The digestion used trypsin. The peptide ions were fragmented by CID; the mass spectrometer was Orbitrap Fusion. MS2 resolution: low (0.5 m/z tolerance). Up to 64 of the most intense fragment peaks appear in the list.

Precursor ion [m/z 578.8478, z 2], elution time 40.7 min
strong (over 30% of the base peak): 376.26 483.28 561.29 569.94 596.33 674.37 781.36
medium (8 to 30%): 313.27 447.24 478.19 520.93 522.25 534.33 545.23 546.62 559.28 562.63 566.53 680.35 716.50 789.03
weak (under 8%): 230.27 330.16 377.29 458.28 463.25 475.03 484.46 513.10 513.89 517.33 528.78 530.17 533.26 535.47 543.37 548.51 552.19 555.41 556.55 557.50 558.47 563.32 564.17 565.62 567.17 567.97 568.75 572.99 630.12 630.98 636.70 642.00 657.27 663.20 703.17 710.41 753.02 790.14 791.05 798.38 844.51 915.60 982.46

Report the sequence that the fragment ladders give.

The neutral mass is 1155.681 Da for the 2+ precursor at m/z 578.8478.

y ions in order from the C-terminus, measured from water plus a proton (19.018):
y1 376.26: +357.24 = K(+229.16)
y2 447.24: +70.98 = A
y3 561.29: +114.05 = N
y4 674.37: +113.08 = L/I
y(n) 844.51: +170.14 = possibly A + V, or G + L/I (order not shown)
y(n) 915.60: +71.09 = A
The last y ion falls 241.09 short of MH+, which corresponds to possibly L/I + Q (order not shown)

Reading the b ions from the N-terminus, with a proton (1.007) as the start:
b(n) 313.27: +312.26 = a gap consistent with R + R
b(n) 483.28: +170.01 = possibly A + V, or G + L/I (order not shown)
b(n) 596.33: +113.05 = L/I
b(n) 710.41: +114.08 = N
b(n) 781.36: +70.95 = A
From: last b ion; to: whole peptide (MH+ - H2O); difference: 357.32 = K(+229.16)

Reading, N- to C-terminus: {241.09}A{170.01}LNAK(+229.16) (unresolved stretches are given as masses). Read L as L or I.

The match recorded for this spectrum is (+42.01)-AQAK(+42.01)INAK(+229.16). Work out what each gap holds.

The gap of 241.09 is (+42.01)-AQ, calculated 241.106.
The gap of 170.01 is K(+42.01), calculated 170.106.
Its calculated mass is 1155.681 Da, and the precursor gives 1155.681.

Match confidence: very high, 99%
Peak identities: b3 313.27; y1 376.26; y1 iso1 377.29; y2 447.24; y6^2 458.28; b4 483.28; b4 iso1 484.46; y7^2 522.25; y3-H2O 543.37; y3 561.29; prec-H2O^2 569.94; b5 596.33; y4 674.37; b6 710.41; b7 781.36; y5 844.51; y6 915.60